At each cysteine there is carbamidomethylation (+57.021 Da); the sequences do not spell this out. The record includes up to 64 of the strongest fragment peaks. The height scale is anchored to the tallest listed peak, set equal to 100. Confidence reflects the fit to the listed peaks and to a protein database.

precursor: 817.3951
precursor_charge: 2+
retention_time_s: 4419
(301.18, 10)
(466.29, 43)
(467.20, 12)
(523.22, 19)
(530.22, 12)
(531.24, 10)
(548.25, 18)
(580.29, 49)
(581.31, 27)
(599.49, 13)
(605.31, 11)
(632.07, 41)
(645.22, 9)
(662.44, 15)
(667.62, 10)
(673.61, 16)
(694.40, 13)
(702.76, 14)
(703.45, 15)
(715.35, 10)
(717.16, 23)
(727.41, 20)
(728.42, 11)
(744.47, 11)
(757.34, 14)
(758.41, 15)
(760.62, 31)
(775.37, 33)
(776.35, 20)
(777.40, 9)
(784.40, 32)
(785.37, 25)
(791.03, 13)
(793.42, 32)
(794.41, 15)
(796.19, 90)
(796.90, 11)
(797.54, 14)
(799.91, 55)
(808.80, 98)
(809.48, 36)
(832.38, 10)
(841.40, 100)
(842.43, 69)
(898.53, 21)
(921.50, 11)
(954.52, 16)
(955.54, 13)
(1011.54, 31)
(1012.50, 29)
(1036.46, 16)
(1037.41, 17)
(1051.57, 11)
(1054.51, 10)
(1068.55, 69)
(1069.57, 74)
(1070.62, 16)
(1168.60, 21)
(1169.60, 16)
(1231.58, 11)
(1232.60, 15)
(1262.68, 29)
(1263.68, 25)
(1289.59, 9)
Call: [Carbamyl]-ADAAPDEKVLDSGFR [85%]
Modifications: carbamylation on the N-terminus | Molecular formula: C69H108N20O26 | Calculated monoisotopic mass: 1632.7744 Da | Error: +0.8 ppm | Matched intensity: 38% | Cleavages seen: 8 of 14 | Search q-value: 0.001 | Observed mass: 1632.776 Da
Fragment ions: b8 at 841.40 | precursor-H2O²⁺ at 808.80 | b8 iso1 at 842.43 | y4 at 466.29 | y11²⁺ at 632.07 | y7 at 793.42 | y14²⁺ at 760.62 | y11 at 1262.68 | y5 at 581.31 | y11 iso1 at 1263.68 | b11 at 1168.60 | b11 iso1 at 1169.60 | b10-NH3 at 1036.46 | y7 iso1 at 794.41 | y6 at 694.40 | y4 iso1 at 467.20 | y8 at 921.50 | y12²⁺ at 667.62 | b3 at 301.18

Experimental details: The sample material stems from Homo sapiens. Sample details: method: Orbitrap Fusion Lumos, trypsin digest, CID. The proteins underwent trypsin digestion. Fragmented by CID. Fragment m/z values are accurate only to about 0.5.